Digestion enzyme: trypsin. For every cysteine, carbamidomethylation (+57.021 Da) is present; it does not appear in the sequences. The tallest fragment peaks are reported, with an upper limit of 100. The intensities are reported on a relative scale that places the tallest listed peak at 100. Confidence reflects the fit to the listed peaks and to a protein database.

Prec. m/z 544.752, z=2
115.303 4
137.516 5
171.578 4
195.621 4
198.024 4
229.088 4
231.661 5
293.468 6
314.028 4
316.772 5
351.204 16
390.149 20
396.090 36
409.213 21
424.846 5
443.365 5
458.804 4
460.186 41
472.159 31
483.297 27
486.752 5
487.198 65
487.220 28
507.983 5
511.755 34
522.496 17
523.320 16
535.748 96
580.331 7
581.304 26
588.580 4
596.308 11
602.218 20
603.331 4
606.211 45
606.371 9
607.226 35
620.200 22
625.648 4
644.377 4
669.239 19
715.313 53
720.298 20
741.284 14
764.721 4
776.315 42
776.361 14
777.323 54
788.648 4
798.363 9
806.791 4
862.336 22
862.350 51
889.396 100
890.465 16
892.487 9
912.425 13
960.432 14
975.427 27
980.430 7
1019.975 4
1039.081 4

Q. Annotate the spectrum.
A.
606.211 y4
776.315 y6
889.396 y7
960.432 y8
483.297 b5
535.748 precursor-H2O 2+

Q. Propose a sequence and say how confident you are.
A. QAIGLMGY(ph)R (confidence 98%)

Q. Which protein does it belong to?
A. Grancalcin (GCA, P28676), residues 146 to 154.

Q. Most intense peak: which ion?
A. The peak at m/z 889.396 belongs to y7, i.e. the last 7 residues (IGLMGYR), charge 1+.